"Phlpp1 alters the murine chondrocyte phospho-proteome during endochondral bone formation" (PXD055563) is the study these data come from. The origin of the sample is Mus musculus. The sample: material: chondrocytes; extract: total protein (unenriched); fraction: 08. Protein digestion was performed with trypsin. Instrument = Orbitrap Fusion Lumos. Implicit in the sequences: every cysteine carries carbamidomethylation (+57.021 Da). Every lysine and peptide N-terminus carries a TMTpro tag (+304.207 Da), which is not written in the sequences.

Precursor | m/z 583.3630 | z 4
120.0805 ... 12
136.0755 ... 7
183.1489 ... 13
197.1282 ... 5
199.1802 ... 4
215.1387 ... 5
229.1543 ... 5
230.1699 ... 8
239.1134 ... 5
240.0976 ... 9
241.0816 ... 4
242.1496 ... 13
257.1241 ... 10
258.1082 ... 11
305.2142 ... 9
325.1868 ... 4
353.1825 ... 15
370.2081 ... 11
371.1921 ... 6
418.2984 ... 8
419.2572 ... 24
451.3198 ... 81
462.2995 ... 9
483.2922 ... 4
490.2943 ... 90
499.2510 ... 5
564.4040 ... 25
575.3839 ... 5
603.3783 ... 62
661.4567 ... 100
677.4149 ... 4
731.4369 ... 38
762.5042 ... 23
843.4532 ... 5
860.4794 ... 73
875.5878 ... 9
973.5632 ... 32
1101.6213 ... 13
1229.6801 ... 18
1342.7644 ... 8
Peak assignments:
197.1282 → internal IT-H2O
215.1387 → internal IT
240.0976 → internal QE-H2O
242.1496 → internal LQ
257.1241 → internal QQ
258.1082 → internal QE
305.2142 → cleaved tag
353.1825 → internal LQE-H2O
370.2081 → internal LQQ
371.1921 → internal LQE
419.2572 → b1
451.3198 → y1
462.2995 → a2
483.2922 → internal LQQI
490.2943 → b2
499.2510 → internal QELQ
564.4040 → y2
575.3839 → a3
603.3783 → b3
661.4567 → y3
731.4369 → b4
762.5042 → y4
843.4532 → b5-NH3
860.4794 → b5
875.5878 → y5
973.5632 → b6
1101.6213 → b7
1229.6801 → b8
1342.7644 → b9
Match: NALQELQQIIITPIK (99%)
PTMs: only the fixed ones
Precursor mass error: -0.1 ppm
Share of listed intensity explained: 91%
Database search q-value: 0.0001
From protein: Protein Smaug homolog 2 (Samd4b, Q80XS6)
Organism: Mus musculus